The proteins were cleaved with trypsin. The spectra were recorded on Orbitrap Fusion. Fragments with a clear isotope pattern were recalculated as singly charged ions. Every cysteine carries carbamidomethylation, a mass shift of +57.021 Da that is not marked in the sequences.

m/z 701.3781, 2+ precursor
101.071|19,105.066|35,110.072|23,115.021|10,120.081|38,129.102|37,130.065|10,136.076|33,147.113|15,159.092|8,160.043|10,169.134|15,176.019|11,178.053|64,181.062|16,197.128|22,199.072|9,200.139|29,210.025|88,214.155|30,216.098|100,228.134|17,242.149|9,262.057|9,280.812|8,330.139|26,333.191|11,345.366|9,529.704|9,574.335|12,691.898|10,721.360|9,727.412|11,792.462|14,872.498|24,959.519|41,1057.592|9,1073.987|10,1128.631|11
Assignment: SQNLSGGLALQWK
Assignment confidence: almost certain
Molecular formula: C62H100N18O19; Precursor error: +0.3 ppm; Share of listed intensity explained: 38%; Bonds covered: 7 of 12; Neutral mass: 1400.742 Da
Assignments: immonium Q = 101.071 | y1-H2O = 129.102 | y1 = 147.113 | immonium W = 159.092 | b2-NH3 = 199.072 | b2 = 216.098 | internal GGL = 228.134 | internal GLA = 242.149 | b3 = 330.139 | y2 = 333.191 | y4 = 574.335 | y8 = 872.498 | y9 = 959.519